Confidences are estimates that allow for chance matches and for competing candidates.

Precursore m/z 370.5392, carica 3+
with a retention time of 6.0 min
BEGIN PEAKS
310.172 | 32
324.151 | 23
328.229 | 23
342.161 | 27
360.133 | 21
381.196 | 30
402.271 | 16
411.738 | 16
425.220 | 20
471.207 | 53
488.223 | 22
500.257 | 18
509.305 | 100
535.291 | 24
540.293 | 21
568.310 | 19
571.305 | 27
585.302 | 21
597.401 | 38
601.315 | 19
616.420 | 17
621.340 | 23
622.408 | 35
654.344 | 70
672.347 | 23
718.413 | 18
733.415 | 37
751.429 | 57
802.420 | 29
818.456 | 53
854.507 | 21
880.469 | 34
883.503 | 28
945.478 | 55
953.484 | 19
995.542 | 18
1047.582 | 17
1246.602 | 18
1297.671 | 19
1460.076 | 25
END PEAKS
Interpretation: KTEELKAKY 0.99
Modified residues: none; Calculated monoisotopic mass: 1108.6128 Da; Precursor error: -15.3 ppm; Intensity explained: 34%; Cleavages seen: 4 of 8; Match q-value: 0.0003; Protein match: Guanylate-binding protein 5 (GBP5, Q96PP8); Position in protein: 437-445; Observed mass: 1108.596 Da; Order taken from the database: K1-T2, E4-L5, K6-A7, K8-Y9
Annotation:
BEGIN PEAKS
310.172 | 32 [y2+]
324.151 | 23 [unassigned]
328.229 | 23 [int. KAK]
342.161 | 27 [b3-NH3+]
360.133 | 21 [int. TEE]
381.196 | 30 [unassigned]
402.271 | 16 [unassigned]
411.738 | 16 [unassigned]
425.220 | 20 [unassigned]
471.207 | 53 [b4-NH3+]
488.223 | 22 [unassigned]
500.257 | 18 [unassigned]
509.305 | 100 [y4+]
535.291 | 24 [unassigned]
540.293 | 21 [unassigned]
568.310 | 19 [unassigned]
571.305 | 27 [unassigned]
585.302 | 21 [unassigned]
597.401 | 38 [unassigned]
601.315 | 19 [b5+]
616.420 | 17 [unassigned]
621.340 | 23 [unassigned]
622.408 | 35 [unassigned]
654.344 | 70 [unassigned]
672.347 | 23 [unassigned]
718.413 | 18 [unassigned]
733.415 | 37 [y6-H2O+]
751.429 | 57 [y6+]
802.420 | 29 [unassigned]
818.456 | 53 [unassigned]
854.507 | 21 [unassigned]
880.469 | 34 [y7+]
883.503 | 28 [unassigned]
945.478 | 55 [unassigned]
953.484 | 19 [unassigned]
995.542 | 18 [unassigned]
1047.582 | 17 [unassigned]
1246.602 | 18 [unassigned]
1297.671 | 19 [unassigned]
1460.076 | 25 [unassigned]
END PEAKS

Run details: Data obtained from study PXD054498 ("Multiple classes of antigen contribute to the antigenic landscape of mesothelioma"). Taxonomy: Homo sapiens. Sample details: material: pleural effusion cells; clinical group: epithelioid malignant pleural mesothelioma; extract: HLA class I peptides (W6/32 immunoprecipitation). Enzyme: none (no digestion step). The mass spectrometer was Bruker Daltonics timsTOF series.